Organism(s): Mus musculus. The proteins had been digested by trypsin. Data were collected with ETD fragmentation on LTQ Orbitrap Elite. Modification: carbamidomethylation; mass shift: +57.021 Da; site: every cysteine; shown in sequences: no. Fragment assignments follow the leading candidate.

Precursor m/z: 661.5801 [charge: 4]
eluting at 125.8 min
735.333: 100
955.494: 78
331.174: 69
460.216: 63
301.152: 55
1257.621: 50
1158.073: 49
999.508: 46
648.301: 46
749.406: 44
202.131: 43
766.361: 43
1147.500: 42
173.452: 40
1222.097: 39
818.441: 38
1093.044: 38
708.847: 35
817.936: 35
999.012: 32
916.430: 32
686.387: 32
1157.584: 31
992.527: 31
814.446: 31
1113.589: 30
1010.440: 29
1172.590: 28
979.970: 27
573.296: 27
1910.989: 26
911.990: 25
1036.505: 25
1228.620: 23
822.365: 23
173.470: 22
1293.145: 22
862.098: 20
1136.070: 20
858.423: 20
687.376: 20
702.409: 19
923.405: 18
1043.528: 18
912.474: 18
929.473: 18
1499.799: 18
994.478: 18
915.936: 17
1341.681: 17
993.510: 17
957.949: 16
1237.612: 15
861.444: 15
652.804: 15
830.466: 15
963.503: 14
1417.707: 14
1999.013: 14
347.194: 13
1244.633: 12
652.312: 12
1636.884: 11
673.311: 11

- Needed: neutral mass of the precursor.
  Computed: 2642.291 Da. Method: (m/z − 1.00728) × 4.

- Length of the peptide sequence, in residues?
  Peptide length = 24 residues.

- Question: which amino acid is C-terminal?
  It is lysine (K).

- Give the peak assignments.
  y3	347.194
y6	702.409
y7	830.466
y11	1244.633
z2	202.131
z3	331.174
z4	460.216
z5	573.296
z6	686.387
z7	814.446
z8	929.473
z10	1113.589
z11	1228.620
z13^2+	749.406
z14^2+	817.936
z15^2+	861.444
z16^2+	911.990
z17^2+	955.494
z18^2+	999.012
z21^2+	1172.590
c3	301.152
c6	648.301
c7	735.333
c8	822.365
c9	923.405
c10	1010.440
c11	1147.500
c12^2+	652.312
c13^2+	708.847
c14^2+	766.361
c16^2+	858.423
c17^2+	915.936
c18^2+	979.970
c19^2+	1036.505
c20^2+	1093.044
c21^2+	1157.584
c22^2+	1222.097
c23^2+	1257.621
z17+H	1910.989
z14^2+ M+1	818.441
c17^2+ M+1	916.430
z18^2+ M+1	999.508

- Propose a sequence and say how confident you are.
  {"GPEYPSSSTSHRLDALDQLLEEAK": "99%"}

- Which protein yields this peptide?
  ADP-ribosylation factor-binding protein GGA3 (Gga3, Q8BMI3), residues 496 to 519.

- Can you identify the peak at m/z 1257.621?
  The peak at m/z 1257.621 belongs to c23^2+, i.e. the first 23 residues (GPEYPSSSTSHRLDALDQLLEEA), charge 2+.

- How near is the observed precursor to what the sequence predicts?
  Referenced to the computed m/z of 661.5779, the error is +3.4 ppm.